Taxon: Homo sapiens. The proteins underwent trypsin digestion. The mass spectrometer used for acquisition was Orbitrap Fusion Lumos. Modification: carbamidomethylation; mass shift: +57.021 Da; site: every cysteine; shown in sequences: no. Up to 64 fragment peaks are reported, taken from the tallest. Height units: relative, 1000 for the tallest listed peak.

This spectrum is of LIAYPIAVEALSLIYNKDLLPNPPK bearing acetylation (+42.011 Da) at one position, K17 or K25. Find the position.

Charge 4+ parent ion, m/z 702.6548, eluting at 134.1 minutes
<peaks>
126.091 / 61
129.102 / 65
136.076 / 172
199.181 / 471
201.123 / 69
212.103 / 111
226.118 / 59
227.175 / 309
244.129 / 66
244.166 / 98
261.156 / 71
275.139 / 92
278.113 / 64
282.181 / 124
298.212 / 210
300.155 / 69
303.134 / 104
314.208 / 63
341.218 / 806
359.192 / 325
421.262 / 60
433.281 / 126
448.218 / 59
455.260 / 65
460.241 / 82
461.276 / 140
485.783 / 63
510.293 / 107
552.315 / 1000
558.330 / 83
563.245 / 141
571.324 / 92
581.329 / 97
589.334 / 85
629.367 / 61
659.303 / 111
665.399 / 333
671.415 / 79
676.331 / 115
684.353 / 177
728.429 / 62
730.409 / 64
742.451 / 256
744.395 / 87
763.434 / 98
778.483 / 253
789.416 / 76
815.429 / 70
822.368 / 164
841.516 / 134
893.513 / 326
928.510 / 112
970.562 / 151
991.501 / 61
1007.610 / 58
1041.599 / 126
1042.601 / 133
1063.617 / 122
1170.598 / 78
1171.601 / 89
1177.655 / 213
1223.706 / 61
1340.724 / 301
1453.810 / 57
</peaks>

The modification is located at K17, i.e. LIAYPIAVEALSLIYNK[+42.0106]DLLPNPPK. A fit to y3 at 341.218, y5 at 552.315 and y6 at 665.399 is obtained with K17 and not with K25.

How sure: very likely, 90%
Ion assignments: 552.315 y5, 341.218 y3, 199.181 a2, 665.399 y6, 893.513 y8, 227.175 b2, 1340.724 y11, 742.451 b7, 778.483 y7, 1177.655 y10, 298.212 b3, 136.076 immonium Y, 970.562 b9, 563.245 YNK[+42.0106]D internal, 461.276 b4, 841.516 b8, 1042.601 b10 isotope, 433.281 a4, 1041.599 b10, 282.181 PIA internal, 1063.617 y9, 212.103 PN internal, 510.293 PIAVE internal, 244.166 y2, 581.329 PIAVEA internal, 589.334 y10^2, 558.330 b5, 671.415 b6, 201.123 LS internal, 300.155 AVE internal, 129.102 y1-H2O, 455.260 y4, 278.113 YN internal, 314.208 LSL internal, 126.091 immonium K(ac)-NH3, 1223.706 b12-H2O, 448.218 YNK[+42.0106] internal, 1453.810 y12